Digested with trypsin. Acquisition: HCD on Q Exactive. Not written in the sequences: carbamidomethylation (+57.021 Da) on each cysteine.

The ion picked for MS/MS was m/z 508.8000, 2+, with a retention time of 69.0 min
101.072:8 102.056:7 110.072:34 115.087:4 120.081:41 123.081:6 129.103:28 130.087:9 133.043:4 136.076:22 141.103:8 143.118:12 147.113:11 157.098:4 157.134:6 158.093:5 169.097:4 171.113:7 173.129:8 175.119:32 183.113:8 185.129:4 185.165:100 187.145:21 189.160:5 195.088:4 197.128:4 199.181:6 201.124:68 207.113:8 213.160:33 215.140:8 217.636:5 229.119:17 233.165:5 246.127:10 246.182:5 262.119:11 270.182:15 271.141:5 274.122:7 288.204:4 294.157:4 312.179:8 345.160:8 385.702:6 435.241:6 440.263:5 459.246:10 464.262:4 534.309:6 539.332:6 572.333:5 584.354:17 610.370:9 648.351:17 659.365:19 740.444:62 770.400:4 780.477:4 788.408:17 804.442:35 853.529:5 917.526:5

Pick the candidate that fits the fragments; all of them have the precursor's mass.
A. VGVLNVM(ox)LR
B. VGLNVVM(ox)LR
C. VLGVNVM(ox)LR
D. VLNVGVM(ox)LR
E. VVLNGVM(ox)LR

C = VLGVNVM(ox)LR.

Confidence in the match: almost certain
Assignments:
175.119: y1 +R
288.204: y2 +L
435.241: y3 +M(ox)
534.309: y4 +V
648.351: y5 +N
804.442: y7 +GV
917.526: y8 +L
213.160: b2 +VL
270.182: b3 +G
158.093: y1-NH3
584.354: y5-CH4SO
740.444: y7-CH4SO
853.529: y8-CH4SO
185.165: a2
271.141: internal GVN